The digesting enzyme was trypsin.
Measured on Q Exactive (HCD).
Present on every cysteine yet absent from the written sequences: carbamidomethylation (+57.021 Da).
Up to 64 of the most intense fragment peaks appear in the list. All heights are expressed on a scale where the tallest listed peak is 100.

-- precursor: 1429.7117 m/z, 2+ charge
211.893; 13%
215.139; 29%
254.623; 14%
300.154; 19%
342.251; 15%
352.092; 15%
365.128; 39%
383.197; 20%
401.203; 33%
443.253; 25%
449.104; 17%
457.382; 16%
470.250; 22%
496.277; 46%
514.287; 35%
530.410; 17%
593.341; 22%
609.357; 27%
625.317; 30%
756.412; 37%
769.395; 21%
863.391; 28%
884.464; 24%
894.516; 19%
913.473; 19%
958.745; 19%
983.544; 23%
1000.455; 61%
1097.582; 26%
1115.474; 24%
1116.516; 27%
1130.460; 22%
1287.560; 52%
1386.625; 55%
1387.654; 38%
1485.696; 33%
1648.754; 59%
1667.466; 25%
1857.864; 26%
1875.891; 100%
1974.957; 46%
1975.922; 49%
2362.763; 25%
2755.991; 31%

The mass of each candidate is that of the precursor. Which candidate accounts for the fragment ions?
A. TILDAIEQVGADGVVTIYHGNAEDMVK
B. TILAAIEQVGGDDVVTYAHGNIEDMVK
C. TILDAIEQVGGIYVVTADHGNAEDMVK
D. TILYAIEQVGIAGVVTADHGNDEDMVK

The answer is C.

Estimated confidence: 99%
Assigned peaks: [(1875.891, "y18"), (1000.455, "y9"), (1648.754, "y15"), (1386.625, "y13"), (1287.560, "y12"), (496.277, "b5-18"), (1974.957, "y19"), (756.412, "b7"), (514.287, "b5"), (1485.696, "y14"), (215.139, "b2"), (863.391, "y8"), (609.357, "b6-18"), (1116.516, "y21(2+)"), (1097.582, "b11"), (1857.864, "y18-18"), (443.253, "b4"), (1115.474, "y10"), (884.464, "b8"), (983.544, "b9"), (300.154, "internal LDA")]